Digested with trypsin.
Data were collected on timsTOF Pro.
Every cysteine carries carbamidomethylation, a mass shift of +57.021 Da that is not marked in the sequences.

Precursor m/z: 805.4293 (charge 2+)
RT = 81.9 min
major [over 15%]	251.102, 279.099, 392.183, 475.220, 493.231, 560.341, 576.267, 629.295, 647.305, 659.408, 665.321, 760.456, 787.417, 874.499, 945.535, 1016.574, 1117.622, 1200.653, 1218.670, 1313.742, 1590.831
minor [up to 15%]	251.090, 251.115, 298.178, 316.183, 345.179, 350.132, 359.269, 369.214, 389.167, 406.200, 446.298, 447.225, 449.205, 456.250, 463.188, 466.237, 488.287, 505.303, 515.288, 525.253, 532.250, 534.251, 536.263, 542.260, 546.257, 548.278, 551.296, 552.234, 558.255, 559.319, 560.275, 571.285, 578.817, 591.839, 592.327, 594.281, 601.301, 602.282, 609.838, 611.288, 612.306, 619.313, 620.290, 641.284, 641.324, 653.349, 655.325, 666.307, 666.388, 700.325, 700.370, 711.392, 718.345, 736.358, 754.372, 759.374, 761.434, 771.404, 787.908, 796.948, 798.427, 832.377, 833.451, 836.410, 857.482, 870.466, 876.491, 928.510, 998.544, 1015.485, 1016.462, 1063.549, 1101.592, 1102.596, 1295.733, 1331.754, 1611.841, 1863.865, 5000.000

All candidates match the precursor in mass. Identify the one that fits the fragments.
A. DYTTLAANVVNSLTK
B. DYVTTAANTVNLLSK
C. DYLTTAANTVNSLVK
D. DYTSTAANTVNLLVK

Best fit: C
Ion matches (b and y): 10 for A, 3 for B, 20 for C and 4 for D.

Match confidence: almost certain
Ions assigned:
a2	251.102
b2	279.099
internal TTAA	345.179
y3	359.269
b3	392.183
y4	446.298
b4-H2O	475.220
b4	493.231
y11 2+	559.319
y5	560.341
b5-H2O	576.267
b5	594.281
y12 2+	609.838
b6-H2O	647.305
y6	659.408
b6	665.321
y13 2+	666.388
b7-H2O	718.345
b7	736.358
y7	760.456
b8-H2O	832.377
y8-NH3	857.482
y8	874.499
y9-NH3	928.510
y9	945.535
y10	1016.574
y11	1117.622
y12-H2O	1200.653
y12	1218.670
y13-H2O	1313.742
y13	1331.754